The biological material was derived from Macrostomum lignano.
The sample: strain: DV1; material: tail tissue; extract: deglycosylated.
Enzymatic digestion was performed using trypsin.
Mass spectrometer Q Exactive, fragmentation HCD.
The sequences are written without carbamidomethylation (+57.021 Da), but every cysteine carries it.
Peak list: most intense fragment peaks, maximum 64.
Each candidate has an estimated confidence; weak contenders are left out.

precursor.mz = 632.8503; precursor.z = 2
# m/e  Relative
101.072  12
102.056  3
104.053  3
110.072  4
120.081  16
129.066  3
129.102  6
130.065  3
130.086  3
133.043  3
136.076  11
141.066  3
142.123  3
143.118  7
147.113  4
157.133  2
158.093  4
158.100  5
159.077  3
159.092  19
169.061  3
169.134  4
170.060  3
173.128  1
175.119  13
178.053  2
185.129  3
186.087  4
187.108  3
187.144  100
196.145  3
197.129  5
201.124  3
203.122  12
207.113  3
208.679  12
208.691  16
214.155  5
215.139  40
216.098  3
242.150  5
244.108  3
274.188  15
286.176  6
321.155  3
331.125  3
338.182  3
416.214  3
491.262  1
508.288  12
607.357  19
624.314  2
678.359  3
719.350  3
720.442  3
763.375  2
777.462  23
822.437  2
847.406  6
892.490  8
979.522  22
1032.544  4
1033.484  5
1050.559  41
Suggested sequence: TLASDGIVGLYR
Assignment confidence: 0.99
Monoisotopic mass: 1263.6823 Da
Bonds covered: 9 of 11
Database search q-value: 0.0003
Source protein: ADP/ATP translocase (BOX15_Mlig015634g1, A0A267FYQ0)
Species: Macrostomum lignano
Measured neutral mass: 1263.686 Da
Stretches of unproven order: T1-L2, G9-L10
Identified fragments: {"a2": 187.144, "y10": 1050.559, "b2": 215.139, "y7": 777.462, "y9": 979.522, "y5": 607.357, "y1": 175.119, "y4": 508.288, "imm(Y)": 136.076, "y8": 892.490, "b3": 286.176, "b2-H2O": 197.129, "y10-H2O": 1032.544, "y1-NH3": 158.093, "y6": 720.442, "y2": 338.182, "int. AS": 159.077, "int. AS-H2O": 141.066, "int. ASDG": 331.125, "int. LA": 185.129, "y2-NH3": 321.155, "int. LA-CO": 157.133, "y4-NH3": 491.262}